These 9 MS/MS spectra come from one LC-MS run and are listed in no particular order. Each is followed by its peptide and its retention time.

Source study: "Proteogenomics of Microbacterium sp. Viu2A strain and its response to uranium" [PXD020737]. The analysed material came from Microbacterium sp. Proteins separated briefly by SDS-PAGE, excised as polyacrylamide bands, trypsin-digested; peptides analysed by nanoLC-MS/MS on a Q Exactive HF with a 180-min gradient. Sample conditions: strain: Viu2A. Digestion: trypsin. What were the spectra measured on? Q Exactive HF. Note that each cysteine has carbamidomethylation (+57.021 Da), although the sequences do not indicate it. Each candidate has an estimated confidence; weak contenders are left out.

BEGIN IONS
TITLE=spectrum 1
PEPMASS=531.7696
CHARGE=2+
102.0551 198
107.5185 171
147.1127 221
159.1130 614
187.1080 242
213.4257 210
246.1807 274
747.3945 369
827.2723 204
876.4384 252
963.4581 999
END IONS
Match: VSEDGTVEVK [near certain]
Labelled peaks: 963.46 = y9, 159.11 = a2, 747.39 = y7, 246.18 = y2, 876.44 = y8, 187.11 = b2, 147.11 = y1, 102.06 = imm E
Eluted at 26.1 min

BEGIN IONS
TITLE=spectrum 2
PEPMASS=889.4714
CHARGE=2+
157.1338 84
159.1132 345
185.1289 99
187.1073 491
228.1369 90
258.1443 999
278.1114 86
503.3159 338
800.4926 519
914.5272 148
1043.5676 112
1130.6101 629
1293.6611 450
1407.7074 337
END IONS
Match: SVALNYSENPTVSAVVK [near certain]
Labelled peaks: 258.14 = b3, 1130.61 = y11, 800.49 = y8, 187.11 = b2, 1293.66 = y12, 159.11 = a2, 503.32 = y5, 1407.71 = y13, 914.53 = y9, 1043.57 = y10, 185.13 = int. AL, 278.11 = int. NY, 157.13 = int. AL-CO
Eluted at 76.7 min

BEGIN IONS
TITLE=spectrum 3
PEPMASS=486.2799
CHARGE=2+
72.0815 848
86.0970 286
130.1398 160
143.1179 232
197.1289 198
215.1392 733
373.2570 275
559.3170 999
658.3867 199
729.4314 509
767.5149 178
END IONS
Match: EIAVADVVR [near certain]
Labelled peaks: 559.32 = y5, 72.08 = imm V, 215.14 = a2, 729.43 = y7, 86.10 = imm L/I, 373.26 = y3, 658.39 = y6
Eluted at 62.6 min

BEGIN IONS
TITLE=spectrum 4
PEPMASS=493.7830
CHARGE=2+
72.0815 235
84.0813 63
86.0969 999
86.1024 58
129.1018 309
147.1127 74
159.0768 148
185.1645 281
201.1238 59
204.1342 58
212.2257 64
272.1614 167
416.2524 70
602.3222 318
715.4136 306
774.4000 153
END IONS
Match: TGILGVNGAGK [near certain]
Labelled peaks: 86.10 = imm L/I, 602.32 = y7, 129.10 = y1-H2O, 715.41 = y8, 72.08 = imm V, 272.16 = b3, 159.08 = b2, 147.11 = y1, 84.08 = imm K-NH3, 204.13 = y2
Eluted at 49.2 min

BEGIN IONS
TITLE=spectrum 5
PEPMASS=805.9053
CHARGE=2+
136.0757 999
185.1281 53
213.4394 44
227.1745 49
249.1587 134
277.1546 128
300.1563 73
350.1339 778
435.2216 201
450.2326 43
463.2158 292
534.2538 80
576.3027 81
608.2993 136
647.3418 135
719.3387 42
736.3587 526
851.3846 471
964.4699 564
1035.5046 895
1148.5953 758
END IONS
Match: ADYILAIDQGTTSSR [near certain]
Labelled peaks: 136.08 = imm Y, 1035.50 = y10, 350.13 = b3, 1148.60 = y11, 964.47 = y9, 736.36 = y7, 851.38 = y8, 463.22 = b4, 435.22 = a4, 608.30 = y6, 647.34 = b6, 249.16 = int. YI-CO, 277.15 = int. YI, 576.30 = b5, 534.25 = y5-NH3, 300.16 = int. AID, 185.13 = int. LA, 227.17 = int. IL, 450.23 = y4, 719.34 = y7-NH3
Eluted at 79.9 min

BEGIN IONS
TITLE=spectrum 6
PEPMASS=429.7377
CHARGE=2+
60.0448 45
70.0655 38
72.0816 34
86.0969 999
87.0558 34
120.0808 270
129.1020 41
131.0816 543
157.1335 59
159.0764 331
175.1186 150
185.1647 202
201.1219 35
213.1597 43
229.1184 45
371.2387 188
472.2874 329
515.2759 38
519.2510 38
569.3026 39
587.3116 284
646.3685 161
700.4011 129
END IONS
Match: SALDTPVR [near certain]
Labelled peaks: 86.10 = imm L/I, 131.08 = a2, 159.08 = b2, 472.29 = y4, 587.31 = y5, 371.24 = y3, 175.12 = y1, 700.40 = y6, 60.04 = a1, 229.12 = int. LD, 569.30 = y5-H2O, 70.07 = imm P, 201.12 = int. LD-CO, 72.08 = imm V
Eluted at 34.8 min

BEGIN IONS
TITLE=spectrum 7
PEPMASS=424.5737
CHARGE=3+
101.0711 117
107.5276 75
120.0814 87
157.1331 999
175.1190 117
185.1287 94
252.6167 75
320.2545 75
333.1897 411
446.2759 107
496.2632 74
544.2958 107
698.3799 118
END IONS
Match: ALERVEQITGR [near certain]
Labelled peaks: 157.13 = a2, 333.19 = y3, 698.38 = b6, 175.12 = y1, 101.07 = imm Q, 544.30 = y9++, 446.28 = y4, 185.13 = b2
Eluted at 46.6 min

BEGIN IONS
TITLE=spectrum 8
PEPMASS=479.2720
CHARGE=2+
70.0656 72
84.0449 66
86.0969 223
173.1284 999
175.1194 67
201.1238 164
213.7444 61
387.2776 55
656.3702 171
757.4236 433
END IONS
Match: SITGPDIVR [near certain]
Labelled peaks: 173.13 = a2, 757.42 = y7, 86.10 = imm L/I, 656.37 = y6, 201.12 = b2, 70.07 = imm P, 175.12 = y1, 387.28 = y3
Eluted at 51.9 min

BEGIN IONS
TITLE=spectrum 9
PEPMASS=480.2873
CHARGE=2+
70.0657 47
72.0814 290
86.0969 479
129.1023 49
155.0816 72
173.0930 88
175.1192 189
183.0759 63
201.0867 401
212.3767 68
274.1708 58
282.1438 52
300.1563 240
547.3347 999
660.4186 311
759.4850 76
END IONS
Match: EAVLPFKR [near certain]
Labelled peaks: 547.33 = y4, 86.10 = imm L/I, 201.09 = b2, 660.42 = y5, 72.08 = imm V, 300.16 = b3, 175.12 = y1, 173.09 = a2, 759.49 = y6, 183.08 = b2-H2O, 274.17 = y4++, 282.14 = b3-H2O, 70.07 = imm P
Eluted at 50.0 min